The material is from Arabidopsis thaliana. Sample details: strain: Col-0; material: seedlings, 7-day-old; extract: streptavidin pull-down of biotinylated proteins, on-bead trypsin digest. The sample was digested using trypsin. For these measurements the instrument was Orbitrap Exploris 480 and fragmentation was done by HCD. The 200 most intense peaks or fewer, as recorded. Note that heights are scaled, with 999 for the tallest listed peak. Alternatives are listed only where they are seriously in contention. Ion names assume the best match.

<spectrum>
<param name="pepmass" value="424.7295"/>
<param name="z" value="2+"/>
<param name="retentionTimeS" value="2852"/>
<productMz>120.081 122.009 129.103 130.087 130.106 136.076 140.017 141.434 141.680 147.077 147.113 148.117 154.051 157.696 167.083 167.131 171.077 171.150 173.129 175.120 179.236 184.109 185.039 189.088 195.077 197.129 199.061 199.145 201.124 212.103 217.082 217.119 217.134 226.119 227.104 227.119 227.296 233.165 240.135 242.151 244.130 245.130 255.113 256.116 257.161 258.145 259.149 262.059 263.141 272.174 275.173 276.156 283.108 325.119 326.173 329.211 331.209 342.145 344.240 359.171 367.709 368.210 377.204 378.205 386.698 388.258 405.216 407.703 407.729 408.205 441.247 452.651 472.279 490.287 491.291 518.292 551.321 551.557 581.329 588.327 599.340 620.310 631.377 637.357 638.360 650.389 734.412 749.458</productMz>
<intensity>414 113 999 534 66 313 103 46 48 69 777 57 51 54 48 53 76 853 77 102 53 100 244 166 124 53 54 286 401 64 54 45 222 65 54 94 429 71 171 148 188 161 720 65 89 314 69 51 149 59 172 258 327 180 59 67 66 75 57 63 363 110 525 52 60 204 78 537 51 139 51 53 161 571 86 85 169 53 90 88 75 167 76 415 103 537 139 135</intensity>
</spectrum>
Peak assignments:
120.081 → immonium F
129.103 → y1-18
130.087 → y1-17
130.106 → y1-18 isotope
147.113 → y1
148.117 → y1 isotope
184.109 → a2
195.077 → b2-17
212.103 → b2
258.145 → y2-18
259.149 → y2-18 isotope
276.156 → y2
342.145 → b3-17
359.171 → b3
367.709 → y6^2+
368.210 → y6^2+ isotope
377.204 → y3
378.205 → y3 isotope
472.279 → y4-18
490.287 → y4
491.291 → y4 isotope
637.357 → y5
638.360 → y5 isotope
734.412 → y6
Best hit: NPFLTEK
How sure: almost certain, 99%
Mods: none | Formula: C39H61N9O12 | Calculated monoisotopic mass: 847.4440 Da | Precursor mass error: +0.6 ppm | Explained intensity: 40% | Cleavages seen: 6 of 6 | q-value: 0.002 | Neutral mass: 847.444 Da | Order not fixed by the main ion series: none